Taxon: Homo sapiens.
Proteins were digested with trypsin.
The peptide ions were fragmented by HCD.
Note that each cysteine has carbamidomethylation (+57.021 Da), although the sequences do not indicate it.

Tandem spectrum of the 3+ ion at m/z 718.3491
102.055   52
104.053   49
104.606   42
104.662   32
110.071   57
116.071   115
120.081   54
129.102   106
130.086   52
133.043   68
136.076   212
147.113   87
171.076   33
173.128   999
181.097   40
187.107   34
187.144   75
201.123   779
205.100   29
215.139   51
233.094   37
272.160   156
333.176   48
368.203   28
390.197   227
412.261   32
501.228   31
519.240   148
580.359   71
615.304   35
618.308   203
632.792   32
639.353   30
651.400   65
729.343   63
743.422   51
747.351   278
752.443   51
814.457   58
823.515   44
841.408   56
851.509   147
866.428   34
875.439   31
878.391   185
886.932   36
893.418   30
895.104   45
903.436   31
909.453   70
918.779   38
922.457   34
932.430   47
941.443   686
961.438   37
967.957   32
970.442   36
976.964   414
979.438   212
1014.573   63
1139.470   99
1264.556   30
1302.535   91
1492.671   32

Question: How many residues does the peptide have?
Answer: Its length is 19 residues.

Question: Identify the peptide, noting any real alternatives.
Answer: SLAPNRIVYCTMEVEGGEK, almost certain, 99%

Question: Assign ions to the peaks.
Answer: 147.113: y(1) +K; 333.176: y(3) +GE; 390.197: y(4) +G; 519.240: y(5) +E; 618.308: y(6) +V; 747.351: y(7) +E; 878.391: y(8) +M; 979.438: y(9) +T; 1139.470: y(10) +C; 1302.535: y(11) +Y; 941.443: y(16)^2; 976.964: y(17)^2 +A; 201.123: b(2) +SL; 272.160: b(3) +A; 639.353: b(6) +PNR; 752.443: b(7) +I; 851.509: b(8) +V; 1014.573: b(9) +Y; 129.102: y(1)-H2O; 130.086: y(1)-NH3; 501.228: y(5)-H2O; 729.343: y(7)-H2O; 932.430: y(16)-H2O^2; 967.957: y(17)-H2O^2; 173.128: a(2); 823.515: a(8); 205.100: internal TM-CO; 233.094: internal TM; 368.203: internal PNR; 580.359: internal PNRIV; 743.422: internal PNRIVY; 102.055: Imm-E; 104.053: Imm-M; 133.043: Imm-C(cam); 136.076: Imm-Y

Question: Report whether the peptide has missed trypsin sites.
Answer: missed=1; after R6.